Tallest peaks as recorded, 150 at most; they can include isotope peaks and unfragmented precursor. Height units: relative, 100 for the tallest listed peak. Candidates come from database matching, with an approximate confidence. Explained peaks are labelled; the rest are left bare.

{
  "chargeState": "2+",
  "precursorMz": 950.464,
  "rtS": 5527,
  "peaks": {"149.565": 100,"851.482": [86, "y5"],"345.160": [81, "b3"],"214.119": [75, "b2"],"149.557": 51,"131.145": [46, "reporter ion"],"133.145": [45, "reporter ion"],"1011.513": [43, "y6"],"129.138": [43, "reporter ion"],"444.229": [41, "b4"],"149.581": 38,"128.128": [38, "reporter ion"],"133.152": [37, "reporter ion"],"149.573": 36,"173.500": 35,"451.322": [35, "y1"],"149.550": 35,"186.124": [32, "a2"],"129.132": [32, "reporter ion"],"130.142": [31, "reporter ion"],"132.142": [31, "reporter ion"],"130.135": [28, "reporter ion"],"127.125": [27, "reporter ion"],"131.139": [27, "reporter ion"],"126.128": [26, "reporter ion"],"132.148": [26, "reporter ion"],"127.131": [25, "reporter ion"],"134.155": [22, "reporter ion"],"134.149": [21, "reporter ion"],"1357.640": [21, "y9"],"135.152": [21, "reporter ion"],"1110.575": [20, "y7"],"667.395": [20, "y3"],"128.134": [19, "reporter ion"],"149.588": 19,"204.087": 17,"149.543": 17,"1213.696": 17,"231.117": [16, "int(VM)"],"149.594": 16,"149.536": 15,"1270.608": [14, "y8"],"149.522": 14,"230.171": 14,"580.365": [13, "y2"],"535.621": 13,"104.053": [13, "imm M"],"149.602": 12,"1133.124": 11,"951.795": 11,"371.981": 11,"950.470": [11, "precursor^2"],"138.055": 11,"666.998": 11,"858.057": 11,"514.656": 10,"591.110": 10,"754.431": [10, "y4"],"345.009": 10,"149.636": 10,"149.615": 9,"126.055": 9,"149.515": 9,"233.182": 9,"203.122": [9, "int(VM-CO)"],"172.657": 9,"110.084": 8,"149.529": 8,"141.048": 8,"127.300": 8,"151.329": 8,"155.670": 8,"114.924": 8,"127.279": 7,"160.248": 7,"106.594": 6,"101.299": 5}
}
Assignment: NVMVVSC[+57.0215]VC[+57.0215]PSSEK[+304.2071] - 99%
Elemental formula: C72[13C]7H135N19[15N]2O26S3
Intensity explained: 61%
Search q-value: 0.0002
Source protein: Serine/threonine-protein phosphatase 4 regulatory subunit 2 (Ppp4r2, Q0VGB7)
Organism: Mus musculus
Neutral mass: 1898.913 Da
Order not shown by the fragments: N1-V2

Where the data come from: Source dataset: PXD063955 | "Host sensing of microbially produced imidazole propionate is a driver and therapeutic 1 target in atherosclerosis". Taxonomy: Mus musculus. The protease here was trypsin. Note that the data were acquired on Orbitrap Fusion with HCD fragmentation.